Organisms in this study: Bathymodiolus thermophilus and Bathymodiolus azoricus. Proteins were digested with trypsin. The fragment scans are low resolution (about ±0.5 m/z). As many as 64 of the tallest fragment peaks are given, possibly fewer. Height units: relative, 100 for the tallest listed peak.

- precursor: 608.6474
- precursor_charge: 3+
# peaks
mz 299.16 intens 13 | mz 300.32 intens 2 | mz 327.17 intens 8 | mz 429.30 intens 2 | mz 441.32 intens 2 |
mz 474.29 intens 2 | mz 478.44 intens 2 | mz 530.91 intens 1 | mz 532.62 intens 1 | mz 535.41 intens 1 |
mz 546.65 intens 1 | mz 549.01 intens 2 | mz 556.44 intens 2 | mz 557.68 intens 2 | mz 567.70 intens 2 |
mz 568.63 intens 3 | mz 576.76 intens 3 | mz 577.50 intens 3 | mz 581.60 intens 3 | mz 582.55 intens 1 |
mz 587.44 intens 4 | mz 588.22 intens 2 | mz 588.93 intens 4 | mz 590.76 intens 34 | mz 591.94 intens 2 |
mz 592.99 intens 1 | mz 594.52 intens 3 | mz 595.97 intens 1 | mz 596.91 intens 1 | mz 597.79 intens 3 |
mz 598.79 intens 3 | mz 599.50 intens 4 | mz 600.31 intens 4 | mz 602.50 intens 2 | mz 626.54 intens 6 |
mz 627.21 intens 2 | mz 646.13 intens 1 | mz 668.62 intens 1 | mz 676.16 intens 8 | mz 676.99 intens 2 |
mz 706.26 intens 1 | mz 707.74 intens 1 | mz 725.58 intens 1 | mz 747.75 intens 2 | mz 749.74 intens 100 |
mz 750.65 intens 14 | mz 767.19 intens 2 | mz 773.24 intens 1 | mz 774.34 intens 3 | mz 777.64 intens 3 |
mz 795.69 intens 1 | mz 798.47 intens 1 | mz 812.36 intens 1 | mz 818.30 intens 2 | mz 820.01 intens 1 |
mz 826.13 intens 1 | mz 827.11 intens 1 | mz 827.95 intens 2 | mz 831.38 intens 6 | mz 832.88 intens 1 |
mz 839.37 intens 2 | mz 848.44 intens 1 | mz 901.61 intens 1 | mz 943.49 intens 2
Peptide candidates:
1. YYFVVTAVKDAFESGK: very high
Calculated mass: 1822.9142 Da | Mass error: +3.4 ppm | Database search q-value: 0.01 | Residues whose order the peaks leave open: T6-V8, K9-G15
Fragment ions:
m/z 749.74: y(14)²⁺
m/z 299.16: a(2)
m/z 676.16: y(13)²⁺
m/z 327.17: b(2)
m/z 626.54: y(12)²⁺
m/z 576.76: y(11)²⁺
m/z 441.32: y(8)²⁺
m/z 839.37: b(15)²⁺